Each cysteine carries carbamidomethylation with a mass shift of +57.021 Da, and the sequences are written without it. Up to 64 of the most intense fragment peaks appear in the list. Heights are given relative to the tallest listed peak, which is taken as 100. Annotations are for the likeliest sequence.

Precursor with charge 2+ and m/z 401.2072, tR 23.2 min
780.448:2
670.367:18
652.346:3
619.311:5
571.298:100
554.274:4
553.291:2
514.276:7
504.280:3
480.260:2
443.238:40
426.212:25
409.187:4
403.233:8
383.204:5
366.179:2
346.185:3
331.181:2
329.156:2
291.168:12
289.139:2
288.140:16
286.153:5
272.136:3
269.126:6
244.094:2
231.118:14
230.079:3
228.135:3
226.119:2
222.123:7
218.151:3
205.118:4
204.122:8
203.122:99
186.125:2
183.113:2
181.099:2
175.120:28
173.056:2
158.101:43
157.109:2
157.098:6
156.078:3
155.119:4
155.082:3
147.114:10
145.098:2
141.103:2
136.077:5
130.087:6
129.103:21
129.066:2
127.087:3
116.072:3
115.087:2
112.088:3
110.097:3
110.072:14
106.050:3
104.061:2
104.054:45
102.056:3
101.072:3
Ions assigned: 175.120 [y1]; 346.185 [y3]; 443.238 [y4]; 222.123 [y4++]; 514.276 [y5]; 571.298 [y6]; 286.153 [y6++]; 670.367 [y7]; 231.118 [b2]; 288.140 [b3]; 157.109 [y1-H2O]; 272.136 [y2-NH3]; 329.156 [y3-NH3]; 426.212 [y4-NH3]; 554.274 [y6-NH3]; 203.122 [a2]; 101.072 [internal GA-CO]; 127.087 [internal PG-CO]; 129.066 [internal GA]; 129.103 [internal VG-CO]; 155.082 [internal PG]; 157.098 [internal VG]; 226.119 [internal GAP]; 228.135 [internal VGA]; 269.126 [internal PGN]; 104.054 [imm. M]; 112.088 [imm. R-NH3]
Top candidate: MVGAPGNR
Confidence in the match: 0.99
Next best: none found
Modified residues: none
Molecular formula: C32H56N12O10S
Error: +4.4 ppm
Matched intensity: 72%
Protein match: Uncharacterized protein (CAALFM_C108350CA, A0A1D8PEB8)
Protein positions: 52-59
Precursor neutral mass: 800.400 Da

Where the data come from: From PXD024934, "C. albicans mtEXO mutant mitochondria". The sample was taken from Candida albicans. Conditions of this sample: material: isolated mitochondria; extract: FASP trypsin digest. The proteins had been digested by trypsin. The spectra come from LTQ Orbitrap Elite, and fragmentation was by HCD.